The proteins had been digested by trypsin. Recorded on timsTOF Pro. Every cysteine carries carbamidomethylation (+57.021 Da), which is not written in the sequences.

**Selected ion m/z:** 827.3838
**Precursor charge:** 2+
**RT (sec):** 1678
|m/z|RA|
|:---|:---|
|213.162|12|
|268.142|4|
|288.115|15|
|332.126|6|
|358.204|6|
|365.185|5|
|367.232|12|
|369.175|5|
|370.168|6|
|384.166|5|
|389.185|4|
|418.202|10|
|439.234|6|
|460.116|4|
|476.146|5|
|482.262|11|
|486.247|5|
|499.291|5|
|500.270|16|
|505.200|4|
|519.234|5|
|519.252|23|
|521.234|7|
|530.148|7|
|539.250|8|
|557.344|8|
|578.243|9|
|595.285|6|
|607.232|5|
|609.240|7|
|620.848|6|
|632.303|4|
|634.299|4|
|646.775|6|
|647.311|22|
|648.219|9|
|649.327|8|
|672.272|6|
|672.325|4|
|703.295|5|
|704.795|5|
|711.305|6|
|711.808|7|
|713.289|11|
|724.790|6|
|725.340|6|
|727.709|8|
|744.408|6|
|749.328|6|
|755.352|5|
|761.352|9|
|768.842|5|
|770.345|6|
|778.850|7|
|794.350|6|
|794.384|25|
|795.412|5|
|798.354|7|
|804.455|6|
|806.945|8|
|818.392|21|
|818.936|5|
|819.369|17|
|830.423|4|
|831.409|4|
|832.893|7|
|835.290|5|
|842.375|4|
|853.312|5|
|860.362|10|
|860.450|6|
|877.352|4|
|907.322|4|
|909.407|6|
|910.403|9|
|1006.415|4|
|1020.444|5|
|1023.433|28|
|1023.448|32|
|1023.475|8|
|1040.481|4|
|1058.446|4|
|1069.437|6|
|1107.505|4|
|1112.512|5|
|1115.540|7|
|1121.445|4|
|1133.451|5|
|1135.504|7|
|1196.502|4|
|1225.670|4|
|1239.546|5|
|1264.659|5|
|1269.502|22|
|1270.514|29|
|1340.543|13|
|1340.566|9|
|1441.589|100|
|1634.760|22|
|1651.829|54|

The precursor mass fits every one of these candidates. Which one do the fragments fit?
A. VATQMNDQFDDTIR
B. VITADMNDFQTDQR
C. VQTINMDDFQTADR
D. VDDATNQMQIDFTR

B. The matched b and y ions number 0 for A, 12 for B, 0 for C and 0 for D.

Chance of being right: 99%
Peaks accounted for:
| m/z | ion |
|---|---|
| 213.16 | b2 |
| 367.23 | b4-H2O |
| 418.20 | y3 |
| 476.15 | internal DMND |
| 482.26 | b5-H2O |
| 500.27 | b5 |
| 505.20 | internal NDFQ |
| 519.25 | y4 |
| 647.31 | y5 |
| 768.84 | y13-H2O²⁺ |
| 794.38 | y6 |
| 842.38 | b8-H2O |
| 909.41 | y7 |
| 1006.42 | y8-NH3 |
| 1023.45 | y8 |
| 1107.51 | a10 |
| 1135.50 | b10 |
| 1269.50 | y10 |
| 1270.51 | y10 13C |
| 1340.54 | y11 |
| 1441.59 | y12 |